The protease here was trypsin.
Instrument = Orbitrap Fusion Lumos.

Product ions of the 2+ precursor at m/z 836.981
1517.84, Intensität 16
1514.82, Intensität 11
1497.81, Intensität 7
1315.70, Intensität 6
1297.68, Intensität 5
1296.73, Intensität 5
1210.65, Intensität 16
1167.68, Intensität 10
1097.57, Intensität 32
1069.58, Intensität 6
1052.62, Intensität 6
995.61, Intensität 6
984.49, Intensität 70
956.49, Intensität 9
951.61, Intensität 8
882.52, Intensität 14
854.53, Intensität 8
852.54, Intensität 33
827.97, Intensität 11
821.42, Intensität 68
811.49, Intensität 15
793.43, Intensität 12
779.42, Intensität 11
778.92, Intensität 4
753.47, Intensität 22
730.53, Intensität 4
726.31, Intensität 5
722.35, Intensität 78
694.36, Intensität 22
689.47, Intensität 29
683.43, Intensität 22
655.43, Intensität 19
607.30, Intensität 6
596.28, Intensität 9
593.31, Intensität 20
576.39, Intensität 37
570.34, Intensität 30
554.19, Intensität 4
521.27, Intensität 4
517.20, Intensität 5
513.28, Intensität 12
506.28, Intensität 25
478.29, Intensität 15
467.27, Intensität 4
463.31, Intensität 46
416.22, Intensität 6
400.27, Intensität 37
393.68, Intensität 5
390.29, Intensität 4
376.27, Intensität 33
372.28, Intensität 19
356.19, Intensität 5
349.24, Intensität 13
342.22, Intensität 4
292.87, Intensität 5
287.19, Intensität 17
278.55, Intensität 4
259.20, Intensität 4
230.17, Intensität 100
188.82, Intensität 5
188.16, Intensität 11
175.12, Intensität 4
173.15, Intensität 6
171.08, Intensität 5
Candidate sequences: {"[+229.1629]-FESEVYILSK[+229.1629]": "confident"}
Chemical formula: C73[13C]8H127N13[15N]2O22
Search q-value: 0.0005
Precursor neutral mass: 1671.947 Da
Stretches of unproven order: none
Assigned peaks:
- y1, 376.27
- y2, 463.31
- y3, 576.39
- y4, 689.47
- y5, 852.54
- y6, 951.61
- y8, 1167.68
- y9, 1296.73
- b2, 506.28
- b3, 593.31
- b4, 722.35
- b5, 821.42
- b6, 984.49
- b7, 1097.57
- b8, 1210.65
- b9, 1297.68
- a1, 349.24
- a2, 478.29
- a4, 694.36
- a5, 793.43
- a6, 956.49
- a7, 1069.58
- precursor-H2O^2, 827.97
- cleaved tag, 230.17